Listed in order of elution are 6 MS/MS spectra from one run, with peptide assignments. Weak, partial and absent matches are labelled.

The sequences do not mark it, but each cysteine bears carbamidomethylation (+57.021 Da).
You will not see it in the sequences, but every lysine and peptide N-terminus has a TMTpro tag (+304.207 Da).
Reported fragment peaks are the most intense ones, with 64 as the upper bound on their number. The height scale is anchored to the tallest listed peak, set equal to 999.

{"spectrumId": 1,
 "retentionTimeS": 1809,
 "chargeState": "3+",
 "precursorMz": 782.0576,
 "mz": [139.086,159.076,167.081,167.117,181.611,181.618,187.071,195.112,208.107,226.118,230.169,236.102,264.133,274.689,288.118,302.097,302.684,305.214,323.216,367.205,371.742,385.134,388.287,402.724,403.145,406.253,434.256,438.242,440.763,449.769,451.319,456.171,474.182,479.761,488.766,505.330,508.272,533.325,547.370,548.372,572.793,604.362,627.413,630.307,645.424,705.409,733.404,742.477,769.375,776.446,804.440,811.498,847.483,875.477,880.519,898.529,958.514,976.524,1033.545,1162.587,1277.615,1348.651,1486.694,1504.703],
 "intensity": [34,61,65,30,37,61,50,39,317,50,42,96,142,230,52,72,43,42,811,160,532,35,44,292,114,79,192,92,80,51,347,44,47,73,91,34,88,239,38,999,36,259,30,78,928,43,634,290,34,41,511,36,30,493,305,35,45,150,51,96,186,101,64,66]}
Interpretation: EVAEAATGEDASS[+79.9663]PPPK - secure, 98%
Modified residues: phosphorylation on S13 | Calculated mass: 2343.1492 Da | Bond coverage: 15 of 16
Annotation:
451.32: y1 +K
548.37: y2 +P
274.69: y2^2+
645.42: y3 +P
323.22: y3^2+
742.48: y4 +P
371.74: y4^2+
434.26: b1 +E
533.33: b2 +V
604.36: b3 +A
733.40: b4 +E
804.44: b5 +A
875.48: b6 +A
976.52: b7 +T
1033.55: b8 +G
1162.59: b9 +E
1277.62: b10 +D
1348.65: b11 +A
627.41: y3-H2O
811.50: y5-H3PO4
406.25: y5-H3PO4^2+
898.53: y6-H3PO4
449.77: y6-H3PO4^2+
958.51: b7-H2O
1504.70: b13-H3PO4
505.33: a2
705.41: a4
776.45: a5
847.48: a6
159.08: TG internal
167.12: PP-CO internal
187.07: GE internal
195.11: PP internal
288.12: TGE internal
302.10: GED internal
403.15: TGED internal
305.21: whole tag

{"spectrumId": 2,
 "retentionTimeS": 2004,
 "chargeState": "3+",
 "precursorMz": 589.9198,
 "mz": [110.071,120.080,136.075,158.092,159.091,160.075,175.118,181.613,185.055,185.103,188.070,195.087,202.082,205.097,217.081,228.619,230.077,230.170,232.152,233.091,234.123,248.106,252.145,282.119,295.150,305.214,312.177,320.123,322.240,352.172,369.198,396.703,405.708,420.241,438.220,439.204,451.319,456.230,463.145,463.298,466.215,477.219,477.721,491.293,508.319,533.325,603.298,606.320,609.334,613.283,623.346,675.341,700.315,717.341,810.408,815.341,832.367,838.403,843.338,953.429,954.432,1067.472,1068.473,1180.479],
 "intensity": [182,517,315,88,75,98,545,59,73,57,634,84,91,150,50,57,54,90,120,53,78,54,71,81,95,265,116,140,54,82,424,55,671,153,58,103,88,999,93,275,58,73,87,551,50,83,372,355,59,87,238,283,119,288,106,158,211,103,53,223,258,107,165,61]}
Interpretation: WDS[+79.9663]YDNFSGHR - secure, 99%
Modified residues: phosphorylation on S3 | Calculated mass: 1766.7375 Da | Bond coverage: 9 of 10
Annotation:
175.12: y1 +R
312.18: y2 +H
369.20: y3 +G
185.10: y3^2+
456.23: y4 +S
228.62: y4^2+
603.30: y5 +F
717.34: y6 +N
832.37: y7 +D
491.29: b1 +W
606.32: b2 +D
158.09: y1-NH3
295.15: y2-NH3
352.17: y3-NH3
438.22: y4-H2O
439.20: y4-NH3
700.32: y6-NH3
815.34: y7-NH3
675.34: b3-H3PO4
838.40: b4-H3PO4
953.43: b5-H3PO4
1067.47: b6-H3PO4
463.30: a1
195.09: GH internal
202.08: DN-CO internal
230.08: DN internal
282.12: SGH internal
110.07: immonium H
120.08: immonium F
136.08: immonium Y
159.09: immonium W
305.21: whole tag
954.43: b5-H3PO4 isotope

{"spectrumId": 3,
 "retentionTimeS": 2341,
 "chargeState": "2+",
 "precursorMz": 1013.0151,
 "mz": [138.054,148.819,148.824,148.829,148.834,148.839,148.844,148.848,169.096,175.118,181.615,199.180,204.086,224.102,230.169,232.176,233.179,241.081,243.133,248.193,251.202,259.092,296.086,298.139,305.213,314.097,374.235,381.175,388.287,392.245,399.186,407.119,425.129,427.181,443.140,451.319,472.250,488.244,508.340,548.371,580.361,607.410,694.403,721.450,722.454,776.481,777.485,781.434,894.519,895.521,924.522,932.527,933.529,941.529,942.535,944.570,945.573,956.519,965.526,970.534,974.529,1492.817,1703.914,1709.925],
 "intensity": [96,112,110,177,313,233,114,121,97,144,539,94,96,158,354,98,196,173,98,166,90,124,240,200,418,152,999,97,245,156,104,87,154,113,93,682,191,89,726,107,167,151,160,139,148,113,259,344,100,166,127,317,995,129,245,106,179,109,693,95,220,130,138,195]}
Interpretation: S[+79.9663]PM[+15.9949]SSLQISNEK - outside chance, 35% or SPM[+15.9949]S[+79.9663]SLQISNEK - outside chance, 35% or SPM[+15.9949]SS[+79.9663]LQISNEK - outside chance, 20%
Annotation (top candidate):
451.32: y1 +K
580.36: y2 +E
694.40: y3 +N
781.43: y4 +S
894.52: y5 +I
305.21: whole tag

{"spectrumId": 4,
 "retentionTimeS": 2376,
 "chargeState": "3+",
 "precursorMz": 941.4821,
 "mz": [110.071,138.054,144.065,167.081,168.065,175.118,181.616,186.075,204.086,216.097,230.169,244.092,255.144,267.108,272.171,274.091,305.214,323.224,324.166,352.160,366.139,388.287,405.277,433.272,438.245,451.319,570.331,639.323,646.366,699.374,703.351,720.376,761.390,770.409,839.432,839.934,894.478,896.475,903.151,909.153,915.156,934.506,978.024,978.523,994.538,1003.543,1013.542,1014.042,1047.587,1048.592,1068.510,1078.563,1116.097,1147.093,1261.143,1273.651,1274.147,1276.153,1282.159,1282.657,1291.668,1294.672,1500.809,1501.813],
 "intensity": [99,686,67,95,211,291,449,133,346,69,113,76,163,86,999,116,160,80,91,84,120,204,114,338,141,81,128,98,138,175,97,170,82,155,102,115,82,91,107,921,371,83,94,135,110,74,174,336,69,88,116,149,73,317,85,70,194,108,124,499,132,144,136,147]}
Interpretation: QHEAPSNRPLNELLTPQGPS[+79.9663]PR - secure, 99%
Modified residues: phosphorylation on S20 | Calculated mass: 2821.4197 Da | Bond coverage: 7 of 21
Annotation:
175.12: y1 +R
272.17: y2 +P
433.27: b1 +Q
570.33: b2 +H
699.37: b3 +E
770.41: b4 +A
839.43: b12^2+
255.14: y2-NH3
438.25: y4-H3PO4
720.38: y7-H3PO4
934.51: y9-H3PO4
1047.59: y10-H3PO4
1500.81: y14-H3PO4
978.02: y18-H3PO4^2+
1013.54: y19-H3PO4^2+
405.28: a1
110.07: immonium H
305.21: whole tag
839.93: b12^2+ isotope
978.52: y18-H3PO4^2+ isotope
1014.04: y19-H3PO4^2+ isotope
1048.59: y10-H3PO4 isotope
1501.81: y14-H3PO4 isotope

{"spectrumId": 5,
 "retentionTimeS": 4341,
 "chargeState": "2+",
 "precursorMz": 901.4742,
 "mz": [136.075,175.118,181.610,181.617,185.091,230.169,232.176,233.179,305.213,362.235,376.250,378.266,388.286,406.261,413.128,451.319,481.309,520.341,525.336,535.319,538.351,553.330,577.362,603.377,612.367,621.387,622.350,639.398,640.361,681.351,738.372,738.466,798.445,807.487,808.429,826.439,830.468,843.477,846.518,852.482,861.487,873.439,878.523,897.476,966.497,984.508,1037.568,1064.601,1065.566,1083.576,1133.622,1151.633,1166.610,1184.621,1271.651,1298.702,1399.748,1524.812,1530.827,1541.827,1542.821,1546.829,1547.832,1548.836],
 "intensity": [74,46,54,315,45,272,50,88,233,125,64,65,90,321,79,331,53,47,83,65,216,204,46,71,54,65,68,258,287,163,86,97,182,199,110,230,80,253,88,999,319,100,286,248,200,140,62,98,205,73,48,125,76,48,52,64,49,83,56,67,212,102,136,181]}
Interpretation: TFSWAS[+79.9663]VTSK - favoured, 70% or TFSWASVT[+79.9663]SK - outside chance, 15% or TFSWASVTS[+79.9663]K - outside chance, 10%
Annotation (top candidate):
451.32: y1 +K
538.35: y2 +S
639.40: y3 +T
738.47: y4 +V
406.26: b1 +T
553.33: b2 +F
640.36: b3 +S
826.44: b4 +W
897.48: b5 +A
520.34: y2-H2O
621.39: y3-H2O
807.49: y5-H3PO4
878.52: y6-H3PO4
1064.60: y7-H3PO4
1151.63: y8-H3PO4
1298.70: y9-H3PO4
535.32: b2-H2O
622.35: b3-H2O
808.43: b4-H2O
966.50: b6-H3PO4
1065.57: b7-H3PO4
1166.61: b8-H3PO4
378.27: a1
525.34: a2
612.37: a3
798.45: a4
852.48: precursor-H3PO4^2+
305.21: whole tag

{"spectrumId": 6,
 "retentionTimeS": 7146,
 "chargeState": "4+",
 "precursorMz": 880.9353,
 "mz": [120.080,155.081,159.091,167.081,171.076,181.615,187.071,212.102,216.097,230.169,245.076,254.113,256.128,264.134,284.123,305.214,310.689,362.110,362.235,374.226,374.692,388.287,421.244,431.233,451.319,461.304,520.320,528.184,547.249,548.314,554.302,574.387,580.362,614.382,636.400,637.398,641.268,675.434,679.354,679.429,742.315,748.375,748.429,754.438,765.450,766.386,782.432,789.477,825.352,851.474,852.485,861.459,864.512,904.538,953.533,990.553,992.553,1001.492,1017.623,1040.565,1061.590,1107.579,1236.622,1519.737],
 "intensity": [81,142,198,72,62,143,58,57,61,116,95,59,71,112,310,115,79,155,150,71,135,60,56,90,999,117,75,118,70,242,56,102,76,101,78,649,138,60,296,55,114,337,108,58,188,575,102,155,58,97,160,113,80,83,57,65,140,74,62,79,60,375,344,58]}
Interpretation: GWMSILDEPGEPPS[+79.9663]PSLTTTSTSQWK - uncertain, 60% or GWMSILDEPGEPPSPS[+79.9663]LTTTSTSQWK - outside chance, 15% or GWMSILDEPGEPPSPSLT[+79.9663]TTSTSQWK - outside chance, 10% or GWMSILDEPGEPPSPSLTT[+79.9663]TSTSQWK - outside chance, 5%
Annotation (top candidate):
451.32: y1 +K
637.40: y2 +W
765.45: y3 +Q
852.49: y4 +S
953.53: y5 +T
1040.57: y6 +S
1001.49: y15^2+
362.24: b1 +G
548.31: b2 +W
679.35: b3 +M
766.39: b4 +S
992.55: b6 +IL
1107.58: b7 +D
1236.62: b8 +E
1519.74: b11 +PGE
310.69: y2-NH3^2+
748.43: y3-NH3
748.38: b4-H2O
861.46: b5-H2O
520.32: a2
155.08: PG internal
187.07: GE internal
216.10: SQ internal
245.08: DE internal
284.12: EPG internal
362.11: PPS[+79.9663] internal
159.09: immonium W
305.21: whole tag

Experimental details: The sample derives from Homo sapiens. Experimental condition: strain: RPE1; material: cells; tmt mix: wild type and Cdh1 mutant, barasertib and untreated. The protease here was trypsin. MS/MS on Orbitrap Eclipse, fragmentation by HCD.